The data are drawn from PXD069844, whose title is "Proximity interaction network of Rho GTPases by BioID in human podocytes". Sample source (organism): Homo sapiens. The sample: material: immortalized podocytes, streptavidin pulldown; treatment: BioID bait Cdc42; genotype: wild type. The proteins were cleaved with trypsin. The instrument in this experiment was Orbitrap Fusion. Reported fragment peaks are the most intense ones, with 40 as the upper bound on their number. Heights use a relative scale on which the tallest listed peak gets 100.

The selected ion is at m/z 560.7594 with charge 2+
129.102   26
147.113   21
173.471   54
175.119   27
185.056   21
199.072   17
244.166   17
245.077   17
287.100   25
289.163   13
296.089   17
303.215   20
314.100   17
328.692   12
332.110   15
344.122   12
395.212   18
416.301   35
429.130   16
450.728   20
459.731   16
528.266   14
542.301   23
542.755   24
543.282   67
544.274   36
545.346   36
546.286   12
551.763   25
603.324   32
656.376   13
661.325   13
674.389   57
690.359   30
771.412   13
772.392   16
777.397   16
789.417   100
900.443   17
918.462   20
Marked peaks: 147.113 (y_1 +K), 303.215 (y_2 +R), 416.301 (y_3 +L), 545.346 (y_4 +E), 674.389 (y_5 +E), 789.417 (y_6 +D), 395.212 (y_6++), 918.462 (y_7 +E), 459.731 (y_7++), 332.110 (b_3 +[Formyl]-SSE), 129.102 (y_1-H2O), 656.376 (y_5-H2O), 328.692 (y_5-H2O++), 771.412 (y_6-H2O), 772.392 (y_6-NH3), 900.443 (y_7-H2O), 450.728 (y_7-H2O++), 185.056 (b_2-H2O), 314.100 (b_3-H2O), 429.130 (b_4-H2O), 551.763 (precursor-H2O++), 245.077 (internal ED)
Peptide: [Formyl]-SSEDEELRK
Confidence in the match: 85%
Other contenders: something else (confidence 15%)
Modified residues: formylation on the N-terminus
Chemical formula: C44H73N13O21
Monoisotopic mass: 1119.5044 Da
Intensity explained: 55%
Backbone bonds with an ion: 7 of 8
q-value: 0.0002
Species: Homo sapiens
Order not shown by the fragments: S1-S2